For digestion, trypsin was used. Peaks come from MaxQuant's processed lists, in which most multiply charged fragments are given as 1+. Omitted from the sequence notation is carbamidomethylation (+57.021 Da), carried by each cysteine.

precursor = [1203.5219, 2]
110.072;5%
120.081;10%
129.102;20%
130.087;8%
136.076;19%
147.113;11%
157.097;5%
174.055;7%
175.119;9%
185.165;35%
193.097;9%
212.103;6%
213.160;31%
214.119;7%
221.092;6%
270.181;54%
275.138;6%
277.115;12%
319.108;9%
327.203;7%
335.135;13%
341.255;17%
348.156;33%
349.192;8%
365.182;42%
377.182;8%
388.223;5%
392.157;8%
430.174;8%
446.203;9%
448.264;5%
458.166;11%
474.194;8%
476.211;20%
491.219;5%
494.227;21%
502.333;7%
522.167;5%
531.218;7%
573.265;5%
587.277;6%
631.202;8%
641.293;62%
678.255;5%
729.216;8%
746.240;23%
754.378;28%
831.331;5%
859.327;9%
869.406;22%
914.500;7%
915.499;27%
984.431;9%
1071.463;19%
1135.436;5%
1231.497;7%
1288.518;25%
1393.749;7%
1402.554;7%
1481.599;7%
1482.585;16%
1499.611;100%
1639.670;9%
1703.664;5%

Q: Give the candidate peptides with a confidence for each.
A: IVGVGYNGM[Oxidation]PNGCSDDIFEW[Dioxidation]K
Conf.: 90%

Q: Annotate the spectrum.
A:
- immonium F, 120.081
- y1-H2O, 129.102
- y1-NH3, 130.087
- immonium Y, 136.076
- y1, 147.113
- int VG, 157.097
- a2, 185.165
- int GY-CO, 193.097
- int PN, 212.103
- b2, 213.160
- int GVG, 214.119
- int GY, 221.092
- b3, 270.181
- int NGM[Oxidation], 319.108
- int GYN, 335.135
- y2-NH3, 348.156
- y2, 365.182
- int GVGY, 377.182
- int GYNG, 392.157
- y3-H2O, 476.211
- y3, 494.227
- y4, 641.293
- y5, 754.378
- y6, 869.406
- y7, 984.431
- y8, 1071.463
- y9, 1231.497
- y10, 1288.518
- y11, 1402.554
- y12-H2O, 1481.599
- y12-NH3, 1482.585
- y12, 1499.611
- y14-CH4SO, 1639.670
- y14, 1703.664